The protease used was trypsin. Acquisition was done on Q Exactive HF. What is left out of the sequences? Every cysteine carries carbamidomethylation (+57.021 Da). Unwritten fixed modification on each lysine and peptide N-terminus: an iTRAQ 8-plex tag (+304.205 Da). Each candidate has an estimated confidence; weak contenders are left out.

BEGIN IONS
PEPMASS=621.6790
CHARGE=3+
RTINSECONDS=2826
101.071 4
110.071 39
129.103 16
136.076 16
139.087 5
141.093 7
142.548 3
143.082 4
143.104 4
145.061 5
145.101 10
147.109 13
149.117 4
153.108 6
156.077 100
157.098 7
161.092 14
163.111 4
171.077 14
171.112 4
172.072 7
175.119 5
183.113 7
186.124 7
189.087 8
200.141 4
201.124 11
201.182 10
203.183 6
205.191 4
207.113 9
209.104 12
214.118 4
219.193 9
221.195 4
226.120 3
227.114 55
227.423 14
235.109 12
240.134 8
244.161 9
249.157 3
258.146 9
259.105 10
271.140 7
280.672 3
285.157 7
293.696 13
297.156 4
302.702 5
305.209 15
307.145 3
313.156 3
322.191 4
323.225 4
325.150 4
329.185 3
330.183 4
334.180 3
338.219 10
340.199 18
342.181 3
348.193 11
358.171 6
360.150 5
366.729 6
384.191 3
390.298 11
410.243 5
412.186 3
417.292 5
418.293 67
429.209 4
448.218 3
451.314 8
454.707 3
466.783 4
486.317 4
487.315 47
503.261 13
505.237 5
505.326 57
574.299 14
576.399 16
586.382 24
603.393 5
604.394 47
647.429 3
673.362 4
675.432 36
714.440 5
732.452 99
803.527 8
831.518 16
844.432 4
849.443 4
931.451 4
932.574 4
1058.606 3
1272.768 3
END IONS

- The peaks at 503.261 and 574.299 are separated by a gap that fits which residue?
  For a gap of 71.038, the match is alanine (A), with residue mass 71.037.

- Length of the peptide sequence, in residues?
  A total of 16 residues.

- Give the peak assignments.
  156.077 = y1 +H | 227.114 = y2 +A | 340.199 = y3 +L | 503.261 = y4 +Y | 574.299 = y5 +A | 673.362 = y6 +V | 844.432 = y8 +GN | 931.451 = y9 +S | 418.293 = b1 +I | 505.326 = b2 +S | 604.394 = b3 +V | 675.432 = b4 +A | 732.452 = b5 +G | 831.518 = b6 +V | 932.574 = b7 +T | 209.104 = y2-H2O | 487.315 = b2-H2O | 586.382 = b3-H2O | 714.440 = b5-H2O | 1058.606 = b9-H2O | 390.298 = a1 | 576.399 = a3 | 803.527 = a6 | 129.103 = int(GV-CO) | 145.061 = int(SG) | 157.098 = int(GV) | 161.092 = int(TS-CO) | 171.077 = int(TS-H2O) | 171.112 = int(VA) | 172.072 = int(GN) | 183.113 = int(VT-H2O) | 186.124 = int(NV-CO) | 189.087 = int(TS) | 201.124 = int(VT) | 207.113 = int(AY-CO) | 214.118 = int(NV) | 235.109 = int(AY) | 240.134 = int(SVA-H2O) | 258.146 = int(SVA) | 259.105 = int(SGN) | 271.140 = int(GNV) | 285.157 = int(NVA) | 348.193 = int(AYL) | 358.171 = int(SGNV) | 360.150 = int(TSGN) | 448.218 = int(NVAY) | 110.071 = immonium H | 136.076 = immonium Y | 305.209 = tag ion

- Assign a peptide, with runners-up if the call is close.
  ISVAGVTSGNVAYLAH
Confidence: confident

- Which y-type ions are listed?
  y1, y2, y3, y4, y5, y6, y8 and y9.

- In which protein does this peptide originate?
  Aspartate aminotransferase (GOT2, A0A452EG24), residues 408 to 423.